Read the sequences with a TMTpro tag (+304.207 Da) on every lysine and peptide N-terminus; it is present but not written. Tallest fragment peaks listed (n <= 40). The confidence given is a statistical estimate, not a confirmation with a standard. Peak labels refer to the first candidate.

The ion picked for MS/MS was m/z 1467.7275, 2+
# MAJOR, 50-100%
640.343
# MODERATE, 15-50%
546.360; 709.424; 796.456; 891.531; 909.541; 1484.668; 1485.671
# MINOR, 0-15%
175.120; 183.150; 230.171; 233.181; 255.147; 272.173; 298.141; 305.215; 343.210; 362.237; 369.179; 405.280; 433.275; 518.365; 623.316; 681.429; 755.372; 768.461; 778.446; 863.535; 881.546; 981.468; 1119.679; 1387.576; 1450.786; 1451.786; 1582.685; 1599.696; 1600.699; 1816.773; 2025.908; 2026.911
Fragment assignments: 640.343 -> y6+, 796.456 -> b5+, 1485.671 -> y16+ isotope, 546.360 -> b3+, 909.541 -> b6+, 709.424 -> b4+, 891.531 -> b6-H2O+, 1484.668 -> y16+, 433.275 -> b2+, 778.446 -> b5-H2O+, 343.210 -> y3+, 881.546 -> a6+, 981.468 -> y9+, 518.365 -> a3+, 362.237 -> b1+, 272.173 -> y2+, 1600.699 -> y17+ isotope, 2025.908 -> y21+, 681.429 -> a4+, 1599.696 -> y17+, 768.461 -> a5+, 405.280 -> a2+, 255.147 -> y2-NH3+, 755.372 -> y7+, 175.120 -> y1+, 1119.679 -> b8+, 1451.786 -> b11+ isotope, 369.179 -> int. PAEA, 623.316 -> y6-NH3+, 1450.786 -> b11+, 305.215 -> tag ion, 298.141 -> int. PAE
Sequences that fit: {"GAIYSIPISEDGGGGSSTPEDPAEAPR": "very strong"}
Modifications: only the fixed ones
Formula: C119[13C]7H197N31[15N]2O47
Theoretical neutral mass: 2933.4215 Da
Share of listed intensity explained: 94%
Bonds covered: 15 of 26
Observed mass: 2933.440 Da
Residues the ladder does not order: P7-I8, S9-E10, G12-T18, P19-E20, P22-E24

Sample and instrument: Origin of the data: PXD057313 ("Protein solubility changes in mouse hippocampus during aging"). The specimen is from Mus musculus. The sample: run type: fraction series; material: hippocampus; fraction: 34. Proteolytic enzyme: trypsin. Fragmentation was carried out by HCD, with Orbitrap Exploris 480 as the instrument.